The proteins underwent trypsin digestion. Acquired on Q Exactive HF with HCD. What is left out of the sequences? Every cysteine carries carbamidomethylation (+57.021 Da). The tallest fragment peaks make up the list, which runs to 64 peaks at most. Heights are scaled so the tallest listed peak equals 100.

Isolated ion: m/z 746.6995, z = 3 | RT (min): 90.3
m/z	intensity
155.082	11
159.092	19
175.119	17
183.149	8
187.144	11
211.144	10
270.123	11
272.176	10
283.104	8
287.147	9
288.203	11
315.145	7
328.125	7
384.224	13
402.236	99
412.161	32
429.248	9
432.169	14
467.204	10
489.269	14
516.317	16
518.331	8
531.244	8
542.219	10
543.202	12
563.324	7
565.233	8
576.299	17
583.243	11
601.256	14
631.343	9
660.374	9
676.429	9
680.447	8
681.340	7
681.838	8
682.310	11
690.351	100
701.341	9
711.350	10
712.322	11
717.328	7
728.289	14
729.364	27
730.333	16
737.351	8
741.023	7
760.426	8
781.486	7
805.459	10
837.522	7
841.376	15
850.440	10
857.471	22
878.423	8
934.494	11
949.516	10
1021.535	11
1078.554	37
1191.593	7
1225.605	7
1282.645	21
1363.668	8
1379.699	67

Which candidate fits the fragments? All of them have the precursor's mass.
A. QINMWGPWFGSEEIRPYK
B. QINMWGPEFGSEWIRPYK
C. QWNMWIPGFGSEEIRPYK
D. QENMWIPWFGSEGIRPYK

Choice C, QWNMWIPGFGSEEIRPYK.

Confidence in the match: almost certain, 99%
Matched peaks: 690.351 [y12^2], 1379.699 [y12], 1078.554 [y9], 412.161 [b3-NH3], 1282.645 [y11], 159.092 [immonium W], 841.376 [b6-H2O], 728.289 [b5-H2O], 432.169 [internal WNM], 543.202 [b4-NH3], 1021.535 [y8], 155.082 [internal PG], 934.494 [y7], 542.219 [b4-H2O], 211.144 [internal IP], 805.459 [y6], 287.147 [a2], 183.149 [internal IP-CO], 681.838 [y12-NH3^2], 741.023 [precursor-NH3^3], 1225.605 [y10], 681.340 [y12-H2O^2], 315.145 [b2], 563.324 [y4]